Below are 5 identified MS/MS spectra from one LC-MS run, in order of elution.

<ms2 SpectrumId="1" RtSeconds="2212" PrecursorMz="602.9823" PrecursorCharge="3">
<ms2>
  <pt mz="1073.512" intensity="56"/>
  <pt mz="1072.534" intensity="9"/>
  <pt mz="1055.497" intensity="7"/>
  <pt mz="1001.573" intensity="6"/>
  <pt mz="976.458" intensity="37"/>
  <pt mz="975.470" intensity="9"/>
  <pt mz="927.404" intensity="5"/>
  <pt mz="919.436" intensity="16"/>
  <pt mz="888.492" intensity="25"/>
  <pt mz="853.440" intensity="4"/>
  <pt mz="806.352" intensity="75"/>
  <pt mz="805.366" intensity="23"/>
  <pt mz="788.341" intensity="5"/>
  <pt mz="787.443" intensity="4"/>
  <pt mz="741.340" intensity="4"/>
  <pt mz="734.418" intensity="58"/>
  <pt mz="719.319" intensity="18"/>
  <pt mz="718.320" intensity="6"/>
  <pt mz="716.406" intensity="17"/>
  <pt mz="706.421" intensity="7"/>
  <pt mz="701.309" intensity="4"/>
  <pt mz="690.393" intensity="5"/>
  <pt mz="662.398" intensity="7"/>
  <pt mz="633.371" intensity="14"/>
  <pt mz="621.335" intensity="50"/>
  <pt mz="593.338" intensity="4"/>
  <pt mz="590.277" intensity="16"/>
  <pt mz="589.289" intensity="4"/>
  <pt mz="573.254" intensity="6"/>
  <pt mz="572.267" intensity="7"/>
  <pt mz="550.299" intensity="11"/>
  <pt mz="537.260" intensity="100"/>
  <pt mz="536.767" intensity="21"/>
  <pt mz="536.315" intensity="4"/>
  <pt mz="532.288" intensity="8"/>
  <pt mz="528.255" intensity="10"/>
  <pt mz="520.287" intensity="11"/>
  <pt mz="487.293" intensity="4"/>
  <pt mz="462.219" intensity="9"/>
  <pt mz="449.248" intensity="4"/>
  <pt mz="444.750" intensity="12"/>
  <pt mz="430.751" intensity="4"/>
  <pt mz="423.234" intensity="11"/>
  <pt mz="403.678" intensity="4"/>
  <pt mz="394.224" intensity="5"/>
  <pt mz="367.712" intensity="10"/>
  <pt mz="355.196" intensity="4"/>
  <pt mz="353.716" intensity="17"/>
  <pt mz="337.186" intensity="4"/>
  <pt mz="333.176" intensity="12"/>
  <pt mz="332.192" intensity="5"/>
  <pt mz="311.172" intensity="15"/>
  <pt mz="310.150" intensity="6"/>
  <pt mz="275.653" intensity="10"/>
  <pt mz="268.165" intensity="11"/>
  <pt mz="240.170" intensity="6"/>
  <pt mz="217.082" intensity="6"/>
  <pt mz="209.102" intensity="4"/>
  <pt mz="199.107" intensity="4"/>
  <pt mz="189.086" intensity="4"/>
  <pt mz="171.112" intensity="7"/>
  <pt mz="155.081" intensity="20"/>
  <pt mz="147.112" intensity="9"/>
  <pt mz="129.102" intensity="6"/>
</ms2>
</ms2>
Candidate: TPLTHALPGLSEQEGQ[Deamidated]K (0.90)
Mass error: +5.0 ppm
Marked peaks:
m/z 129.102: y(1)-H2O
m/z 147.112: y(1)
m/z 155.081: PG internal
m/z 171.112: a(2)
m/z 189.086: SE-CO internal
m/z 199.107: b(2)
m/z 209.102: HA internal
m/z 217.082: SE internal
m/z 268.165: LPG internal
m/z 275.653: b(5)^2+
m/z 310.150: THA internal
m/z 311.172: b(6)^2+
m/z 333.176: y(3)
m/z 355.196: PGLS internal
m/z 367.712: b(7)^2+
m/z 403.678: y(7)^2+
m/z 423.234: LTHA internal
m/z 444.750: b(9)^2+
m/z 449.248: PLTH internal
m/z 462.219: y(4)
m/z 520.287: PLTHA internal
m/z 528.255: y(10)-H2O^2+
m/z 532.288: b(5)-H2O
m/z 537.260: y(10)^2+
m/z 550.299: b(5)
m/z 572.267: y(5)-H2O
m/z 573.254: y(5)-NH3
m/z 590.277: y(5)
m/z 593.338: a(6)
m/z 621.335: b(6)
m/z 633.371: PLTHAL internal
m/z 701.309: y(6)-H2O
m/z 706.421: a(7)
m/z 716.406: b(7)-H2O
m/z 719.319: y(6)
m/z 734.418: b(7)
m/z 788.341: y(7)-H2O
m/z 806.352: y(7)
m/z 853.440: y(16)^2+
m/z 888.492: b(9)
m/z 919.436: y(8)
m/z 976.458: y(9)
m/z 1001.573: b(10)
m/z 1055.497: y(10)-H2O
m/z 1073.512: y(10)

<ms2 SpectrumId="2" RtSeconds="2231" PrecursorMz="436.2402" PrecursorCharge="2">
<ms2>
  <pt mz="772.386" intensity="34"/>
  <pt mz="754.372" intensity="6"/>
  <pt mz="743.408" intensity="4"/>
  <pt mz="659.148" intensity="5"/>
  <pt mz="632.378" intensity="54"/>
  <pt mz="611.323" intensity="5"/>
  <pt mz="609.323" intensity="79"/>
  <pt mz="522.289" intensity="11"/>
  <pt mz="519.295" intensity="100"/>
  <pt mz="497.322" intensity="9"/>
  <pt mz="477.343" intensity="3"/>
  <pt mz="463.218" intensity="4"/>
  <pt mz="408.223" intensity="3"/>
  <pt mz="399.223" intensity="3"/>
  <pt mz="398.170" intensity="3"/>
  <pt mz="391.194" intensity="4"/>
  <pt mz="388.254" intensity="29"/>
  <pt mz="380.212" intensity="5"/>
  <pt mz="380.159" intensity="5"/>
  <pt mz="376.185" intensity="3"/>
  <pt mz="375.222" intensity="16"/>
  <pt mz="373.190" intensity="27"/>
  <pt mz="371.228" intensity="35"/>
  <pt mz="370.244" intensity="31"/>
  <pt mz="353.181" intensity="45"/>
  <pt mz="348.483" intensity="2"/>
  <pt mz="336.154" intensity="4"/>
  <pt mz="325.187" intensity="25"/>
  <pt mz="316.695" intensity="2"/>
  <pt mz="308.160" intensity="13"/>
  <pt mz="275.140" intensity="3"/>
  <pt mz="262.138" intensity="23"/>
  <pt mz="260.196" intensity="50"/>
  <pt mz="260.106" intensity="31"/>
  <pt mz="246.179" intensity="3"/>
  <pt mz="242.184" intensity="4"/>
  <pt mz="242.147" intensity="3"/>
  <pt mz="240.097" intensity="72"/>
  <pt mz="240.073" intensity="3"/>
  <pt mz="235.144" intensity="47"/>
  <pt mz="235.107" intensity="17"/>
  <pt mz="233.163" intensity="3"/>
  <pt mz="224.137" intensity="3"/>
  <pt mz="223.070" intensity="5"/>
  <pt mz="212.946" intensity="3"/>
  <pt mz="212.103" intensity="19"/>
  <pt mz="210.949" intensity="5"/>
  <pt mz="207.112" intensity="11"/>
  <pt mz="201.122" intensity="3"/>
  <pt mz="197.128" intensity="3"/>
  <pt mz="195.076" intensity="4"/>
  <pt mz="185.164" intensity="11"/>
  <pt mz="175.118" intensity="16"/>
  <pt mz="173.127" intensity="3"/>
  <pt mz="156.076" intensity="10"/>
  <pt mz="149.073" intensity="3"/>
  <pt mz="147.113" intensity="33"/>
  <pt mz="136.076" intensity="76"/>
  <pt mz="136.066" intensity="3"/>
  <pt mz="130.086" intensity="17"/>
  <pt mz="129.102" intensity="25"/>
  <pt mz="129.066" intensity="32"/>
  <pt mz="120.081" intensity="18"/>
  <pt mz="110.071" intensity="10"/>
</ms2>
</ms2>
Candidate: [Gln->pyro-Glu]-QQIMQLK (0.99)
Mass error: +2.9 ppm
Marked peaks:
m/z 129.102: y(1)-H2O
m/z 130.086: y(1)-NH3
m/z 147.113: y(1)
m/z 212.103: a(2)
m/z 223.070: b(2)-NH3
m/z 240.097: b(2)
m/z 242.147: QI internal
m/z 242.184: y(2)-H2O
m/z 260.106: MQ internal
m/z 260.196: y(2)
m/z 316.695: y(5)^2+
m/z 325.187: a(3)
m/z 336.154: b(3)-NH3
m/z 353.181: b(3)
m/z 370.244: y(3)-H2O
m/z 371.228: y(3)-NH3
m/z 373.190: QIM internal
m/z 388.254: y(3)
m/z 519.295: y(4)
m/z 632.378: y(5)
m/z 743.408: y(6)-NH3

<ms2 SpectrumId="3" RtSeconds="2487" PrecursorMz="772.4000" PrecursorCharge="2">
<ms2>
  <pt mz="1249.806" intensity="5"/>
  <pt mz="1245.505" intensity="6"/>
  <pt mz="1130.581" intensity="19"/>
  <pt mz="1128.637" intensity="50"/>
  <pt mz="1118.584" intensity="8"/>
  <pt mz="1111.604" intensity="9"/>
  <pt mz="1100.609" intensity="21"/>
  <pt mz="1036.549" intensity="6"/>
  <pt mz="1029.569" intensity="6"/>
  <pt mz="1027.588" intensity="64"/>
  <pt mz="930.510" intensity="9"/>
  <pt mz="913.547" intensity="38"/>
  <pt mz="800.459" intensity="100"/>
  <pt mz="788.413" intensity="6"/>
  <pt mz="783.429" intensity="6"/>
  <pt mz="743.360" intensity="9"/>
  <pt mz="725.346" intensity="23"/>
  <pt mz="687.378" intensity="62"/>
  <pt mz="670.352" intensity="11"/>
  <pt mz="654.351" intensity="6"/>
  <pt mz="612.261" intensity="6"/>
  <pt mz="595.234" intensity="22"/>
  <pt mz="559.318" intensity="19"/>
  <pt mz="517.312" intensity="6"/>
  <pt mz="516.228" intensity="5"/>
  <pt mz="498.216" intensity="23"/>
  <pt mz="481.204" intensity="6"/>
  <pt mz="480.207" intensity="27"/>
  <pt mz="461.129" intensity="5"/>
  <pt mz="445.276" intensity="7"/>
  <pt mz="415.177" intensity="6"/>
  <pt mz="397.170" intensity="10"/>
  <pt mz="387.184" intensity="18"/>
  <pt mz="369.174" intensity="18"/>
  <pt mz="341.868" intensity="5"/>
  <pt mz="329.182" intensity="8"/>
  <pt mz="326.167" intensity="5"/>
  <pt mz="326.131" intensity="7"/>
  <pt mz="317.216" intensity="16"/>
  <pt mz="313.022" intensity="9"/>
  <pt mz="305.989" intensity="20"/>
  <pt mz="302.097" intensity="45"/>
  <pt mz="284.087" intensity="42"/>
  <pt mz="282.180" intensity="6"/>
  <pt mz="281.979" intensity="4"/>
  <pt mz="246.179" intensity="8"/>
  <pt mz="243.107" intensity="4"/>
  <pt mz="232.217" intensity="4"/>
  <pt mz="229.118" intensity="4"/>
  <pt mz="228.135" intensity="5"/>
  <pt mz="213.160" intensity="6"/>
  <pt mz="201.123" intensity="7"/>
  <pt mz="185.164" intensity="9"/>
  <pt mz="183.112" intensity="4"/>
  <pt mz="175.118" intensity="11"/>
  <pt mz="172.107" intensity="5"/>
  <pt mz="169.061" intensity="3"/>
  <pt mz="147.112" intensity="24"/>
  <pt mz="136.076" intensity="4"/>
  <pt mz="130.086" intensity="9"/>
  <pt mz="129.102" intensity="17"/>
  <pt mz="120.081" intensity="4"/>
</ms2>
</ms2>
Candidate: EGDLTNLLQNQAVK with an M+1 precursor (0.90)
Marked peaks:
m/z 129.102: y(1)-H2O
m/z 130.086: y(1)-NH3
m/z 147.112: y(1)
m/z 169.061: b(2)-H2O
m/z 201.123: DL-CO internal
m/z 228.135: NL internal
m/z 229.118: DL internal
m/z 243.107: QN internal
m/z 246.179: y(2)
m/z 284.087: b(3)-H2O
m/z 302.097: b(3)
m/z 317.216: y(3)
m/z 329.182: LTN internal
m/z 387.184: a(4)
m/z 397.170: b(4)-H2O
m/z 415.177: b(4)
m/z 445.276: y(4)
m/z 498.216: b(5)-H2O
m/z 516.228: b(5)
m/z 559.318: y(5)
m/z 612.261: b(6)-H2O
m/z 670.352: y(6)-NH3
m/z 687.378: y(6)
m/z 725.346: b(7)-H2O
m/z 743.360: b(7)
m/z 783.429: y(7)-NH3
m/z 800.459: y(7)
m/z 913.547: y(8)
m/z 1027.588: y(9)
m/z 1111.604: y(10)-NH3
m/z 1128.637: y(10)

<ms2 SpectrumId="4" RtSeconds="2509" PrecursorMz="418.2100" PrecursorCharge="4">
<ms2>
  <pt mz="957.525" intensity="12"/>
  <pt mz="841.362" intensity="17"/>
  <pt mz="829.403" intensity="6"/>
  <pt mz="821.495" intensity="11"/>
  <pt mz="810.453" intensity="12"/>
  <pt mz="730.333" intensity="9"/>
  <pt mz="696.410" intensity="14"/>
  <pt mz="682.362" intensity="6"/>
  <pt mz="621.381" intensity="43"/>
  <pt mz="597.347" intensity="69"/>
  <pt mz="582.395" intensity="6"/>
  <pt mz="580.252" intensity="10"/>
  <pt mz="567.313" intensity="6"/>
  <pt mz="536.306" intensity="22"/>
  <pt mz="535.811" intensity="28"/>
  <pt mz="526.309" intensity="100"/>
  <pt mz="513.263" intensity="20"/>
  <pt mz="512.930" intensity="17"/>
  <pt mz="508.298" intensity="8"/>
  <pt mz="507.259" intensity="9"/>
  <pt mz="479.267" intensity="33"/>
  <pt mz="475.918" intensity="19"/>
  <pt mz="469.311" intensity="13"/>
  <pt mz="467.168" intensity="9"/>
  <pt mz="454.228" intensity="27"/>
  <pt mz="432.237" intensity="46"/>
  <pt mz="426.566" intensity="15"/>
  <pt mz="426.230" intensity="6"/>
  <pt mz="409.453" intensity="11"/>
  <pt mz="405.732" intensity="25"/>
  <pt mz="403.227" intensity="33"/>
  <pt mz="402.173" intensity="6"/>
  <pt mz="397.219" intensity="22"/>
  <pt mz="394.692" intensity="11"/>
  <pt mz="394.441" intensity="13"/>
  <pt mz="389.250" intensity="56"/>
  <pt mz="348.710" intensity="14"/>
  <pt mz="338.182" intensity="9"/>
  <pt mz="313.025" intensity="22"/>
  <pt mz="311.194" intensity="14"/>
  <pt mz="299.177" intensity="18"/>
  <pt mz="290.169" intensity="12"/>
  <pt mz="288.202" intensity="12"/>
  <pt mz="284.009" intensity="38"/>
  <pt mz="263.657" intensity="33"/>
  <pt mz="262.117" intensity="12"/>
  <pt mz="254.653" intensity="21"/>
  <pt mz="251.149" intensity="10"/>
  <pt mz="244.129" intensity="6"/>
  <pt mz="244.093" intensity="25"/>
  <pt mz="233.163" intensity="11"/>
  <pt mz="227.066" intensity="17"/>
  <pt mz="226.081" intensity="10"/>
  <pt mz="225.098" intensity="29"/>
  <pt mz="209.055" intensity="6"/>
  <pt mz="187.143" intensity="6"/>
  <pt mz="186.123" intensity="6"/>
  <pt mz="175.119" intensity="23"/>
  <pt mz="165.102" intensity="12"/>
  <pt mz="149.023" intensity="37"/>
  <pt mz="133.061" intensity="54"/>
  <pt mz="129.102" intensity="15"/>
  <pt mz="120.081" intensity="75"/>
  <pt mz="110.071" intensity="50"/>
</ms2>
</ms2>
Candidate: DQMSHLFNVAHTLR with an M+1 precursor (0.90)
Marked peaks:
m/z 110.071: imm(H)
m/z 120.081: imm(F)
m/z 175.119: y(1)
m/z 186.123: y(3)-H2O^2+
m/z 225.098: SH internal
m/z 226.081: b(2)-H2O
m/z 227.066: b(2)-NH3
m/z 244.093: b(2)
m/z 251.149: HL internal
m/z 254.653: y(4)-H2O^2+
m/z 262.117: FN internal
m/z 263.657: y(4)^2+
m/z 288.202: y(2)
m/z 290.169: y(5)-H2O^2+
m/z 299.177: y(5)^2+
m/z 338.182: SHL internal
m/z 348.710: y(6)^2+
m/z 389.250: y(3)
m/z 397.219: y(7)-NH3^2+
m/z 403.227: y(10)^3+
m/z 405.732: y(7)^2+
m/z 432.237: y(11)^3+
m/z 475.918: y(12)^3+
m/z 479.267: y(8)^2+
m/z 508.298: y(4)-H2O
m/z 526.309: y(4)
m/z 535.811: y(9)^2+
m/z 597.347: y(5)
m/z 696.410: y(6)
m/z 810.453: y(7)
m/z 841.362: b(7)-H2O
m/z 957.525: y(8)

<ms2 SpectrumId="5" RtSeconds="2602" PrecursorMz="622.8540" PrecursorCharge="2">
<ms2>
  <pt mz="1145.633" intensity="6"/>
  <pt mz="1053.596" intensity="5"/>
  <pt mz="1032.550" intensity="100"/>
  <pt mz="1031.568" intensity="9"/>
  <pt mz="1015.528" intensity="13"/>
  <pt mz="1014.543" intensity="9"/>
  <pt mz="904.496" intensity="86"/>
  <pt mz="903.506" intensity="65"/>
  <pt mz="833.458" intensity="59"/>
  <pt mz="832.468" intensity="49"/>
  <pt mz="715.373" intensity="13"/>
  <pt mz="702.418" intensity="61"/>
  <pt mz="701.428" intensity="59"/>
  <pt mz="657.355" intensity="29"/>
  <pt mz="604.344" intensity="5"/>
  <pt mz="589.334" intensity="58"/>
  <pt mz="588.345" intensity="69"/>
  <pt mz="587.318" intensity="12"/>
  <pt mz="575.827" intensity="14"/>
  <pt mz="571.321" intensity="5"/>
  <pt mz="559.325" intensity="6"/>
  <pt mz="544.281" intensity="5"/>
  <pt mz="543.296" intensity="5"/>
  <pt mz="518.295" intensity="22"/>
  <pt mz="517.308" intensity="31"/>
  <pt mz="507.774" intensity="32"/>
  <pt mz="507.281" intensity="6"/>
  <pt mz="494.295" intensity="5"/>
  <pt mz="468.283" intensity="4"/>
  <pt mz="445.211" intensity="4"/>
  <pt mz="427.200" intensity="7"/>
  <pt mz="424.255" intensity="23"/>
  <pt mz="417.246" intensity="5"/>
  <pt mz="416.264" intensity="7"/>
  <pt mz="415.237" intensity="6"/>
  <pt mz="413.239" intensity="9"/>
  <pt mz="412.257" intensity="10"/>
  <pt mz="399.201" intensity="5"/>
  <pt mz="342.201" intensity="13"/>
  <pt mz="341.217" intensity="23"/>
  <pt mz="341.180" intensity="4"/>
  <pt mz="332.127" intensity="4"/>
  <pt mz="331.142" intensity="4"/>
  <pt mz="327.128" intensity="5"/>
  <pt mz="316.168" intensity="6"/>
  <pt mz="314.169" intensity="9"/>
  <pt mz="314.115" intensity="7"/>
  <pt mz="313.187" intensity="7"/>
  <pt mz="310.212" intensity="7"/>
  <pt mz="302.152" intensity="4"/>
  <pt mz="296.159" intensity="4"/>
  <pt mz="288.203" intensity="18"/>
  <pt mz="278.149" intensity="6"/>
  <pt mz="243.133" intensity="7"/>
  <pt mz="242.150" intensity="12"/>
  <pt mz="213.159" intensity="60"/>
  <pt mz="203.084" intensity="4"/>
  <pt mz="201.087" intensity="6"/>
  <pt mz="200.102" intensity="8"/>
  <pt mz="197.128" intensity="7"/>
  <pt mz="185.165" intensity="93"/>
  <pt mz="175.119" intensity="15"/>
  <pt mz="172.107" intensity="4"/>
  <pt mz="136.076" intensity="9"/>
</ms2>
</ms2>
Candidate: VLQ[Deamidated]AMLATQLR (0.90) or VLQAMLATQ[Deamidated]LR (0.05)
Same sequence; the site is what is uncertain.
Mass error: -1.9 ppm
Marked peaks (top candidate):
m/z 175.119: y(1)
m/z 185.165: a(2)
m/z 201.087: Q[Deamidated]A internal
m/z 203.084: AM internal
m/z 213.159: b(2)
m/z 242.150: QL internal
m/z 243.133: LQ[Deamidated] internal
m/z 288.203: y(2)
m/z 314.169: LQ[Deamidated]A internal
m/z 316.168: AML internal
m/z 332.127: Q[Deamidated]AM internal
m/z 342.201: b(3)
m/z 413.239: b(4)
m/z 416.264: y(3)
m/z 445.211: LQ[Deamidated]AM internal
m/z 507.774: y(9)-H2O^2+
m/z 517.308: y(4)
m/z 544.281: b(5)
m/z 571.321: y(5)-NH3
m/z 588.345: y(5)
m/z 701.428: y(6)
m/z 832.468: y(7)
m/z 903.506: y(8)
m/z 1014.543: y(9)-H2O
m/z 1015.528: y(9)-NH3
m/z 1032.550: y(9)
m/z 1145.633: y(10)

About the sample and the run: Source species: Homo sapiens. The protein sample was treated with trypsin for digestion. Fragmentation was done with HCD.